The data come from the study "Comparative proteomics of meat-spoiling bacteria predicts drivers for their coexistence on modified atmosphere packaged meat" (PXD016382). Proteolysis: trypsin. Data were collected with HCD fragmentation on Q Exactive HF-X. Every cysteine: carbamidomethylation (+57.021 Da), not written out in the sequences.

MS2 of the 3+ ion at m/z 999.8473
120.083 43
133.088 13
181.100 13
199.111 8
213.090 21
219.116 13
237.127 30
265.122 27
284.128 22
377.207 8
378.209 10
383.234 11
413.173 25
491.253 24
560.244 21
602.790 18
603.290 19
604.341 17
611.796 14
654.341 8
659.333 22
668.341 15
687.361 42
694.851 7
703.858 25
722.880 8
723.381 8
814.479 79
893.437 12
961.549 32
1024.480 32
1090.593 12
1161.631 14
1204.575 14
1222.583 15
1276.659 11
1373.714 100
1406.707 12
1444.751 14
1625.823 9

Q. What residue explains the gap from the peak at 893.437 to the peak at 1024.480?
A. Observed 131.043, residue mass 131.040, matched to methionine (M).

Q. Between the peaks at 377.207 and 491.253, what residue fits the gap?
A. Delta = 114.046; match: asparagine (N) (residue mass 114.043).

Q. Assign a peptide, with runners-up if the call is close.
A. TYLEKEEMPTIAFAPDAEFPIINTEK
Confidence in the match: secure
Runners-up: nothing close

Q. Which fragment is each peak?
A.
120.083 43 imm(F)
133.088 13 ?
181.100 13 internal-PT-H2O
199.111 8 internal-PT
213.090 21 internal-PD
219.116 13 internal-AF
237.127 30 a2
265.122 27 b2
284.128 22 internal-APD
377.207 8 y3
378.209 10 b3
383.234 11 internal-PTIA
413.173 25 internal-PDAE
491.253 24 y4
560.244 21 internal-PDAEF
602.790 18 b10-H2O 2+
603.290 19 b10-H2O 2+ isotope
604.341 17 y5
611.796 14 b10 2+
654.341 8 ?
659.333 22 b11-H2O 2+
668.341 15 b11 2+
687.361 42 y12 2+
694.851 7 b12-H2O 2+
703.858 25 b12 2+
722.880 8 y13 2+
723.381 8 y13 2+ isotope
814.479 79 y7
893.437 12 b7
961.549 32 y8
1024.480 32 b8
1090.593 12 y9
1161.631 14 y10
1204.575 14 b10-H2O
1222.583 15 b10
1276.659 11 y11
1373.714 100 y12
1406.707 12 b12
1444.751 14 y13
1625.823 9 ?

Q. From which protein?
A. Putative promiscuous peptidase/deacylase (BTBSAS_100030, A0A2X0S351, Brochothrix thermosphacta), residues 162 to 187 (shared; other genes: 1).